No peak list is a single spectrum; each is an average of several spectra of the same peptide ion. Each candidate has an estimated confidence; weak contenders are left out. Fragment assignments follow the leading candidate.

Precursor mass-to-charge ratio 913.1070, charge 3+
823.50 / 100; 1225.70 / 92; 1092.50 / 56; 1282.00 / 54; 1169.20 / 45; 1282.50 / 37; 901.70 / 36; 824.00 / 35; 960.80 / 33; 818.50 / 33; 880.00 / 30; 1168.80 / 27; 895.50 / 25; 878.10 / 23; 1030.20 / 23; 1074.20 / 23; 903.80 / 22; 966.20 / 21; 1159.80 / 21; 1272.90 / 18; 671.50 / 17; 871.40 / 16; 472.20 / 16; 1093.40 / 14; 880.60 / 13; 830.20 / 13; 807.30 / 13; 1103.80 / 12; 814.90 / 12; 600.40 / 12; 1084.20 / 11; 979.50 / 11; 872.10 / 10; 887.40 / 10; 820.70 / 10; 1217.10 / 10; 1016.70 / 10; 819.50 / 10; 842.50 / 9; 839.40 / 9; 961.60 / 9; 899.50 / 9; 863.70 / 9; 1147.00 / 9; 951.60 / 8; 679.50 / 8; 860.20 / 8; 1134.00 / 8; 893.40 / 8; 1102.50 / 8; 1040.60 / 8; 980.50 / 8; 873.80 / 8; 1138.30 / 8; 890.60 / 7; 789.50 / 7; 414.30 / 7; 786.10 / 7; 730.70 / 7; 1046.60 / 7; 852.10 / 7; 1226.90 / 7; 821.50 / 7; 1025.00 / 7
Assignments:
- 472.20: y4
- 600.40: y5 +Q
- 671.50: y6 +A
- 818.50: y7 +F
- 1102.50: y10 +GQV
- 1159.80: y11 +G
- 823.50: y15²⁺
- 880.00: y16²⁺ +I
- 966.20: y18²⁺ +TA
- 1030.20: y19²⁺ +Q
- 1103.80: y20²⁺ +F
- 807.30: b7
- 979.50: b9 +TA
- 1092.50: b10 +I
- 960.80: b18²⁺
- 1169.20: b22²⁺
- 1225.70: b23²⁺ +L
- 1282.00: b24²⁺ +L
- 899.50: y8-H2O
- 1025.00: b19-H2O²⁺
- 819.50: y7 M+1
- 980.50: b9 M+1
- 1093.40: b10 M+1
Likeliest peptide: ATEDDFQTAINEENGGQVFAQALLR - good
Chemical formula: C117H181N33O43
Theoretical neutral mass: 2736.2991 Da
Matched intensity: 55%
Backbone bonds with an ion: 14 of 24
Protein's organism: Schizosaccharomyces pombe
Order not fixed by the main ion series: A1-D5, T8-A9, N11-N14, G16-V18

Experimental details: Source species: Schizosaccharomyces pombe. Fragmentation by CID. Fragment masses are of low resolution, good to about 0.5 m/z.